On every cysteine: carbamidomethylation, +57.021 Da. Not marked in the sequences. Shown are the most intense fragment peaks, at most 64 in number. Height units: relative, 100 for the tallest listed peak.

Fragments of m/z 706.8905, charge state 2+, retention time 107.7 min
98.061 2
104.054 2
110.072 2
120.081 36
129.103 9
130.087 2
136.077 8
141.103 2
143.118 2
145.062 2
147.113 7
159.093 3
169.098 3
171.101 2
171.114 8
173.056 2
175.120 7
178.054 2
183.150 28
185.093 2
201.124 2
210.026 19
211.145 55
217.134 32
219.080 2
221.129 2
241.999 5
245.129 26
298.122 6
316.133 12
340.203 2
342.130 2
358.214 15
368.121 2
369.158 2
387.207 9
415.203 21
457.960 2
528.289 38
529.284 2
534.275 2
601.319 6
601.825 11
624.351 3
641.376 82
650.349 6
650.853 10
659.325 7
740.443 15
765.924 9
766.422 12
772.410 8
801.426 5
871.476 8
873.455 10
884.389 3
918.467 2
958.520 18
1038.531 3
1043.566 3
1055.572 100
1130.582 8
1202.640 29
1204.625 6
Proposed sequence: IPFPSMVPGLAAGR (confidence 0.99)
Elemental formula: C65H105N17O16S
Calculated monoisotopic mass: 1411.7646 Da
Intensity explained: 78%
Backbone bonds with an ion: 7 of 13
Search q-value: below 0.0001
Assigned peaks: imm M 104.054, imm F 120.081, int(GL-CO) 143.118, int(GL) 171.114, y_1 175.120, a_2 183.150, int(PS) 185.093, b_2 211.145, int(PF-CO) 217.134, int(SM) 219.080, int(PF) 245.129, int(PSM-H2O) 298.122, int(PSM) 316.133, b_3-H2O 340.203, b_3 358.214, int(PSMV) 415.203, y_11 2+ 528.289, y_12 2+ 601.825, y_7-NH3 624.351, y_7 641.376, y_13 2+ 650.349, y_13 2+ isotope 650.853, int(PFPSMV) 659.325, y_8 740.443, b_7 772.410, y_10 958.520, y_11 1055.572, y_12 1202.640

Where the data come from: The protein sample was treated with trypsin for digestion. MS/MS acquired on Q Exactive.